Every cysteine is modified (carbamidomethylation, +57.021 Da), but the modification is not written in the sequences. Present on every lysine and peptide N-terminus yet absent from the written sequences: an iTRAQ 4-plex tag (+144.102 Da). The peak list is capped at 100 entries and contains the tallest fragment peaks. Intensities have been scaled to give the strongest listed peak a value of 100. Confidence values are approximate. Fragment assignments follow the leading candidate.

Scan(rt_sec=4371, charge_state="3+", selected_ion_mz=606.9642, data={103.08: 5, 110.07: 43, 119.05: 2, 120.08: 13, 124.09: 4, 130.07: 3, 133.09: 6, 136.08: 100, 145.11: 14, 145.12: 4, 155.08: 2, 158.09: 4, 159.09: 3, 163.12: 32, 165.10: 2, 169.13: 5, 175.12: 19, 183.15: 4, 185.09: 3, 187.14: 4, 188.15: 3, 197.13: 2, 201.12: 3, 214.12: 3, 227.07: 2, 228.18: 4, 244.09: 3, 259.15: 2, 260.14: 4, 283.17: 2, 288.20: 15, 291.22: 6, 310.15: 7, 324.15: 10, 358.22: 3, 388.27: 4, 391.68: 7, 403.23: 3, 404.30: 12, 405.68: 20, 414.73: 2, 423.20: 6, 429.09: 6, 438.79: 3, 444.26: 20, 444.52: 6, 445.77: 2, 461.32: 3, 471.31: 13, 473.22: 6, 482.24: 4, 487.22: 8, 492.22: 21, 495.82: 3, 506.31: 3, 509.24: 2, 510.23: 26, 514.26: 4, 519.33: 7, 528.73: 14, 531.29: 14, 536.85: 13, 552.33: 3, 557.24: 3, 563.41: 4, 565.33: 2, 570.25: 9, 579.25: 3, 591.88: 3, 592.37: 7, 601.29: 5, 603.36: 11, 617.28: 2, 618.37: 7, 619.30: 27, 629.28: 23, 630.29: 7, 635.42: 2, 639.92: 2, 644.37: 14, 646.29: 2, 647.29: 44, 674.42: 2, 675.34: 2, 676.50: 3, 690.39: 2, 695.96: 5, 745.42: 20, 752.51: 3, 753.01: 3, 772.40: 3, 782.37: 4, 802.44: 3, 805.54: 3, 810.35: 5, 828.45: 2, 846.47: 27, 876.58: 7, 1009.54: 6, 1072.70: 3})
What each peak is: immonium Y (136.08), b4 (647.29), immonium H (110.07), y7 (846.47), a4 (619.30), b3 (510.23), b4-H2O (629.28), b3-H2O (492.22), y6 (745.42), b5(2+) (405.68), y1 (175.12), y2 (288.20), y5 (644.37), b7-H2O(2+) (528.73), y4 (531.29), b4(2+) (324.15), b6(2+) (487.22), b2 (423.20), y8 (1009.54), prec-NH3(3+) (601.29), b5 (810.35), a3 (482.24), y4-NH3 (514.26), y1-NH3 (158.09), b1 (260.14), y3 (403.23), b8-H2O(2+) (579.25), internal QD (244.09), y7-H2O(2+) (414.73)
Assignment: DYSHYYTTIQDLR
ID confidence: 99%
Formula: C79[13C]3H119N20[15N]O26 | Monoisotopic mass: 1817.8706 Da | Precursor error: +0.1 ppm | Matched intensity: 58%

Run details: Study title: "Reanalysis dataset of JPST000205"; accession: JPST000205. Sample origin: Homo sapiens. Experimental condition: strain: HCT116; material: cells; health: colorectal cancer; itraq mix: metastatic clone (116, 117) vs non-metastatic parent clone (114, 115). Protease for the digest: trypsin. Instrument | LTQ Orbitrap Velos.